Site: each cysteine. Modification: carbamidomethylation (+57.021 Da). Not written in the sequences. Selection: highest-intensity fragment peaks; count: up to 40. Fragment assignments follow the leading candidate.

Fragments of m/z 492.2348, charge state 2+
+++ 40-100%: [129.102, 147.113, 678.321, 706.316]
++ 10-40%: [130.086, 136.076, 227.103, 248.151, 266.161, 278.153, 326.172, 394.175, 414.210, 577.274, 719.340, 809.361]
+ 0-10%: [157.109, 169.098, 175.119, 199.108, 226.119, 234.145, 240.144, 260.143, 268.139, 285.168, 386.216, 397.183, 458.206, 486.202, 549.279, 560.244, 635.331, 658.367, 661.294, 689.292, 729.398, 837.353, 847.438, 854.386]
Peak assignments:
y1 +K	147.113
y2 +M	278.153
b2 +RQ	285.168
b3 +E	414.210
b4 +Y	577.274
b5 +E	706.316
b6 +M	837.353
y1-H2O	129.102
y1-NH3	130.086
y2-H2O	260.143
b2-NH3	268.139
b3-NH3	397.183
b4-NH3	560.244
b5-NH3	689.292
a3	386.216
a4	549.279
a5	678.321
a6	809.361
imm(Y)	136.076
Leading candidate: RQEYEMK
Match probability: 0.99
Formula: C41H66N12O14S
Calculated mass: 982.4542 Da
Share of listed intensity explained: 73%
Cleavages seen: 5 of 6
Order not shown by the fragments: R1-Q2

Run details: Enzyme used for proteolysis: trypsin. Mass spectrometer used: Q Exactive.